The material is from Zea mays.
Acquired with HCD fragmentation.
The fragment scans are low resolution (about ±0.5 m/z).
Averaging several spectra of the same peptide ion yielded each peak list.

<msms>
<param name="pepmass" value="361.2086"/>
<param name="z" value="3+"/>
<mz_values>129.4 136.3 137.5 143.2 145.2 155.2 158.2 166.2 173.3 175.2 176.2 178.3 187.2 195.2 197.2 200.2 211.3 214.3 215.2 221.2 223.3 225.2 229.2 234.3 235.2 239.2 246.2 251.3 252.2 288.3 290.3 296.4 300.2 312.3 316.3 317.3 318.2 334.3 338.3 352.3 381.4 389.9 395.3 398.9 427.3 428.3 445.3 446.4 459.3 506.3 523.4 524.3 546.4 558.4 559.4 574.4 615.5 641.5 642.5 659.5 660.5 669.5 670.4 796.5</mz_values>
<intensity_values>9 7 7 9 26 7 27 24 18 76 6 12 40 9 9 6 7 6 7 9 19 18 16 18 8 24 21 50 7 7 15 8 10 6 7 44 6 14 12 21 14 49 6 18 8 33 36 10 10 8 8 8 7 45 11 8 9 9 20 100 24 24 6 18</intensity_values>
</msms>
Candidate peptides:
- ATLHTLQAAR: 0.99
Modifications: none; Theoretical neutral mass: 1080.6040 Da; Share of listed intensity explained: 55%; Bonds covered: 8 of 9; Protein: Divinyl chlorophyllide a 8-vinyl-reductase, chloroplastic (DVR, B6SZW0); Organism: Zea mays; Stretches of unproven order: A1-T2
Peak assignments:
a2: 145.2
b2-H2O: 155.2
b2: 173.3
y1: 175.2
y4++: 223.3
y2-NH3: 229.2
y2: 246.2
y3-NH3: 300.2
y3: 317.3
y7-H2O++: 389.9
a4: 395.3
y7++: 398.9
y4-H2O: 427.3
y4-NH3: 428.3
y4: 445.3
y4 isotope: 446.4
b5: 524.3
y5: 558.4
y5 isotope: 559.4
y6-H2O: 641.5
y6-NH3: 642.5
y6: 659.5
y6 isotope: 660.5
y7: 796.5